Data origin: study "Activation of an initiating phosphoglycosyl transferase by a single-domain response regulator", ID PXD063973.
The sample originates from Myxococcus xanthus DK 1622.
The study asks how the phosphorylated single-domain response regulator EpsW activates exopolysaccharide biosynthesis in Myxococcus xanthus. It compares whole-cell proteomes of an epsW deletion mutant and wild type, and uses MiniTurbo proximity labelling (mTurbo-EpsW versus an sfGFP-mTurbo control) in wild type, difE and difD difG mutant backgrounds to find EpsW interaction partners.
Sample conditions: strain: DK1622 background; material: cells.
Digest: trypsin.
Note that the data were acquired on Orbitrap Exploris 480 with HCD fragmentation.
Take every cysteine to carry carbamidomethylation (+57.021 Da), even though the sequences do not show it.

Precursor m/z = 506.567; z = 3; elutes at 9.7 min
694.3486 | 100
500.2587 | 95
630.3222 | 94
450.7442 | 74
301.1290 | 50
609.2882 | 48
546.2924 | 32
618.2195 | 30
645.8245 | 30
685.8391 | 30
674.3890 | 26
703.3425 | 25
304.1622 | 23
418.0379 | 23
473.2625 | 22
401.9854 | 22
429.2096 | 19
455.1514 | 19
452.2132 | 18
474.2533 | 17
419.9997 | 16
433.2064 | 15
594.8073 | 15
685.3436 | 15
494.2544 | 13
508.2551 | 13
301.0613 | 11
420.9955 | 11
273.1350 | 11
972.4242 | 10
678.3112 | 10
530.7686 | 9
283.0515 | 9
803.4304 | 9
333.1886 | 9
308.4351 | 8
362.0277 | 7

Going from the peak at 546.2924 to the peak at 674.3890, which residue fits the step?
The interval measures 128.0966 and matches lysine (K), residue mass 128.0950.

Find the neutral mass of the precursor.
The calculation (m/z − 1.00728) × 3 returns 1516.679 Da.

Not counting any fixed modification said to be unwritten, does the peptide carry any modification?
No.

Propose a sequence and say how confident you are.
YHSDDPEKLEER
Chance of being right: 99%

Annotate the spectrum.
  273.1350 a2
  301.1290 b2
  304.1622 y2
  433.2064 y3
  450.7442 y7(2+)
  452.2132 y11(3+)
  455.1514 internal-HSDD
  508.2551 y8(2+)
  546.2924 y4
  609.2882 y10(2+)
  618.2195 b5
  674.3890 y5
  803.4304 y6
  972.4242 b8